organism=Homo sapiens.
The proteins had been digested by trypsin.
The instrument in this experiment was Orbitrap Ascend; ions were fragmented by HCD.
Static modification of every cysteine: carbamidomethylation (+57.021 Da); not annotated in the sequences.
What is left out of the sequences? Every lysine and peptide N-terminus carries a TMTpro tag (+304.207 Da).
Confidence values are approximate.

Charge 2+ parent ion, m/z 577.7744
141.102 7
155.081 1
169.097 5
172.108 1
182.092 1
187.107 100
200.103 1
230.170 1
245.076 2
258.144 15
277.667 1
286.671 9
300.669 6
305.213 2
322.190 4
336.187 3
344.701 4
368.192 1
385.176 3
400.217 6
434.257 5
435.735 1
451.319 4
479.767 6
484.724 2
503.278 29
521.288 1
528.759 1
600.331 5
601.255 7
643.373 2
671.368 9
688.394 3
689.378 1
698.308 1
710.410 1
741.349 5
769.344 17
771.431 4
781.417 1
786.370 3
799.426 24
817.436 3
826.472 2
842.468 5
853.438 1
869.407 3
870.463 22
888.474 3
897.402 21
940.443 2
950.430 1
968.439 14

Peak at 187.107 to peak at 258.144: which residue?
The peaks are 71.037 apart, matching alanine (A) with residue mass 71.037.

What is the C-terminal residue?
Alanine, written A.

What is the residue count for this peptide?
8 amino acid residues.

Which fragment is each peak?
y2 +PA (187.11) | y3 +A (258.14) | b1 +E (434.26) | b2 +S[+79.9663] (601.26) | b3 +P (698.31) | b4 +A (769.34) | b5 +Q (897.40) | b6 +A (968.44) | y2-H2O (169.10) | y4-H2O (368.19) | b2-H3PO4 (503.28) | b3-H3PO4 (600.33) | b4-H3PO4 (671.37) | b5-H3PO4 (799.43) | b6-H3PO4 (870.46) | b6-H2O (950.43) | a4 (741.35) | a5 (869.41) | a6 (940.44) | int. AQ-CO (172.11) | int. AQ (200.10) | tag ion (305.21)

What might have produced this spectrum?
ES[+79.9663]PAQAPA 0.99

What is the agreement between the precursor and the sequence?
Against the calculated m/z of 577.7743, the error is +0.1 ppm.

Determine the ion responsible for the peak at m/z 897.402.
The ion b5 gives the peak at m/z 897.402; it corresponds to the first 5 residues (ESPAQ), charge 1+.

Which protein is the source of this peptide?
DDRGK domain-containing protein 1 (DDRGK1, Q96HY6), residues 307 to 314.